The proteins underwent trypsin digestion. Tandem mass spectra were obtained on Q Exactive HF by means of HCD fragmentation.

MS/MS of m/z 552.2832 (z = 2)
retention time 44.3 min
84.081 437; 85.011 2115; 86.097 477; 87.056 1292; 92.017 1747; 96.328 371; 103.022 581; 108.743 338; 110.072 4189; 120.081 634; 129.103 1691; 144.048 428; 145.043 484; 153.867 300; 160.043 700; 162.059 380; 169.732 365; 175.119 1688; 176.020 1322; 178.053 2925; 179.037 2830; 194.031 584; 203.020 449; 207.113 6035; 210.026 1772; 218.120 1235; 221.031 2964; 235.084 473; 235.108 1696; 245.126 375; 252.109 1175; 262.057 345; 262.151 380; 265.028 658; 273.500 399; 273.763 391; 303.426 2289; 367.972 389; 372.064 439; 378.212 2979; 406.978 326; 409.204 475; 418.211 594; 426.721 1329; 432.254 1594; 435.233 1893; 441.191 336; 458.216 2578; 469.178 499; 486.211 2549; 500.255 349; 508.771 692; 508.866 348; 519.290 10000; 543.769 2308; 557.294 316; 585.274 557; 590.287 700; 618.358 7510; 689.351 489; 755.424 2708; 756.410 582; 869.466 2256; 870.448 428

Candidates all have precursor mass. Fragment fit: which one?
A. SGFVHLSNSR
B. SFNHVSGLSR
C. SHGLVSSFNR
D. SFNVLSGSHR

SFNHVSGLSR, choice B. Looking at matched b and y ions, we get 3 for A, 13 for B, 2 for C and 7 for D.

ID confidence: 99%
Identified fragments:
86.097 → imm(L/I)
87.056 → imm(N)
110.072 → imm(H)
120.081 → imm(F)
175.119 → y1
207.113 → a2
235.108 → b2
245.126 → y2-NH3
252.109 → NH internal
262.151 → y2
378.212 → y7^2+
426.721 → y8-NH3^2+
432.254 → y4
435.233 → y8^2+
458.216 → a4
469.178 → b4-NH3
486.211 → b4
500.255 → y9-NH3^2+
508.771 → y9^2+
519.290 → y5
543.769 → prec-NH3^2+
585.274 → b5
618.358 → y6
755.424 → y7
869.466 → y8